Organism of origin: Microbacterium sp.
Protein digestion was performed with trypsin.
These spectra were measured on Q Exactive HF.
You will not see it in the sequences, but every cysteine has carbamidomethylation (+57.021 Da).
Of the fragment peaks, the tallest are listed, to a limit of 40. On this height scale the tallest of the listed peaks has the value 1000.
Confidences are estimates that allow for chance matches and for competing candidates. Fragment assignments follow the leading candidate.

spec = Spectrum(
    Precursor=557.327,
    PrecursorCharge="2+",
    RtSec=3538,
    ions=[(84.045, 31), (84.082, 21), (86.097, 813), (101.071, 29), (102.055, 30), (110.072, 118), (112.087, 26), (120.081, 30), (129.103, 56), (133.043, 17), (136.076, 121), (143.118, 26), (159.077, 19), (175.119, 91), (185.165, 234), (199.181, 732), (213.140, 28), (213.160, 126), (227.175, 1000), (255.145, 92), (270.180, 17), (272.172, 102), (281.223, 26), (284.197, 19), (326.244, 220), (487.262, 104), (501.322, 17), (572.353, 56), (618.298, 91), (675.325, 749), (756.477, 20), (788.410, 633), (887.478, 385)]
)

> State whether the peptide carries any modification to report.
No reportable modification.

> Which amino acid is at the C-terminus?
R (arginine).

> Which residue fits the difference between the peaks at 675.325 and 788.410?
With a residue mass of 113.084, leucine or isoleucine (L/I) matches the gap of 113.085.

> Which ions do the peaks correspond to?
175.12,y1 +R
272.17,y2 +P
487.26,y4 +SQ
618.30,y5 +M
675.33,y6 +G
788.41,y7 +L
887.48,y8 +V
227.18,b2 +LL
326.24,b3 +V
255.15,y2-NH3
199.18,a2
185.17,int LV-CO
213.16,int LV
270.18,int VLG
84.05,Imm-Q-NH3
86.10,Imm-L/I
101.07,Imm-Q
112.09,Imm-R-NH3

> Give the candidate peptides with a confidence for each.
- LLVLGMSQPR: 0.99